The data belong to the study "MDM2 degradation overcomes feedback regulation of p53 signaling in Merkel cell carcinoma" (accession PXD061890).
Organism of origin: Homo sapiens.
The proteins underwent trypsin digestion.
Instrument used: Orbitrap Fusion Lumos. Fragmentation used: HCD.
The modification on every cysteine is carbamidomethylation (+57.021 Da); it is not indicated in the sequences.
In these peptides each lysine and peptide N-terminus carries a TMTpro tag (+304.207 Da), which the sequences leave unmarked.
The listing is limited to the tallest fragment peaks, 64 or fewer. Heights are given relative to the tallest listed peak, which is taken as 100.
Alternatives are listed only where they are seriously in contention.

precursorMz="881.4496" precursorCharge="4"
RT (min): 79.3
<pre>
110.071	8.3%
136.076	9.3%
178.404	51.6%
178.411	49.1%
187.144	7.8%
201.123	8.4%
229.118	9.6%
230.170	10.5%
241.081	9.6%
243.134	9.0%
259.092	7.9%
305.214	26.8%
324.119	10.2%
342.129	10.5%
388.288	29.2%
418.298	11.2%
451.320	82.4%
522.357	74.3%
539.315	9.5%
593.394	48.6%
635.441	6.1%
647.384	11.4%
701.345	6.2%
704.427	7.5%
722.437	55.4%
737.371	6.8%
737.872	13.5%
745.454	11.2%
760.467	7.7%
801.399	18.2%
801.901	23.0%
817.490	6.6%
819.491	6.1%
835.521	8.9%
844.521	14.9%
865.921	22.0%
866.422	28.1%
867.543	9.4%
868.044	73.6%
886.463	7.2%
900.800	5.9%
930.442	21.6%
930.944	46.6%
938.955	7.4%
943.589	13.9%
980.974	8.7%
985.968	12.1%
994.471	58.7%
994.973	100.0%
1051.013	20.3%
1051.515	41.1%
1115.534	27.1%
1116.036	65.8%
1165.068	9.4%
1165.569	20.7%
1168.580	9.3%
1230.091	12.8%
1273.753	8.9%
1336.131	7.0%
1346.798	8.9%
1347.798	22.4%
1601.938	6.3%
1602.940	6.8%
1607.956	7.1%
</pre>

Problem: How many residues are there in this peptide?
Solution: 25 residues.

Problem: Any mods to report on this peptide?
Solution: No modification to report.

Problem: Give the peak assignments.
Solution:
- 451.320: y1 +K
- 522.357: y2 +A
- 593.394: y3 +A
- 722.437: y4 +E
- 835.521: y5 +I
- 539.315: b2 +SF
- 886.463: b5 +PSY
- 737.371: b10^2+
- 801.399: b11^2+ +Q
- 865.921: b12^2+ +E
- 930.442: b13^2+ +E
- 994.471: b14^2+ +Q
- 1051.013: b15^2+ +I
- 1115.534: b16^2+ +E
- 1165.068: b17^2+ +V
- 704.427: y4-H2O
- 1336.131: b20-NH3^2+
- 110.071: imm(H)
- 136.076: imm(Y)
- 305.214: tag ion
- 801.901: b11^2+ isotope
- 866.422: b12^2+ isotope
- 930.944: b13^2+ isotope
- 994.973: b14^2+ isotope
- 1051.515: b15^2+ isotope
- 1116.036: b16^2+ isotope
- 1165.569: b17^2+ isotope

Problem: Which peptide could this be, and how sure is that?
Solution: SFPSYYTSHVQEEQIEVEETIEAAK (0.99)

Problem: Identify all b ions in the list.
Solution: b2, b5, b10, b11, b12, b13, b14, b15, b16 and b17.